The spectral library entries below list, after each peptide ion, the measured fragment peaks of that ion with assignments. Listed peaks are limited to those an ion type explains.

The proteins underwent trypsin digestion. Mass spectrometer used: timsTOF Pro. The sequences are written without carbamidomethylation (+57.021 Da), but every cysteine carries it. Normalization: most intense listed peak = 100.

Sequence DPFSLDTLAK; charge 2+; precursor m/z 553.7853
332.153 8 a3
429.174 17 b4-H2O
432.276 8 y4
496.272 11 y9++
529.291 8 y5-H2O
530.275 8 y5-NH3
547.301 32 y5
560.268 12 b5
642.377 6 y6-H2O
660.385 42 y6
747.415 100 y7
871.411 6 b8-H2O
894.483 73 y8
Conf.: almost certain

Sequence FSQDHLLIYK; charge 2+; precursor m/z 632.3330
227.172 12 internal LL
423.251 15 y3
494.228 14 internal QDHL
506.283 11 y8-H2O++
506.782 12 y8-NH3++
558.797 34 y9++
559.299 35 y9++ iso1
615.237 20 b5
649.424 25 y5
700.331 44 a6
711.299 24 b6-NH3
728.325 60 b6
786.480 33 y6
841.417 100 b7
901.507 17 y7
937.486 34 b8-NH3
954.492 30 b8
1029.560 12 y8
1116.600 18 y9
Conf.: almost certain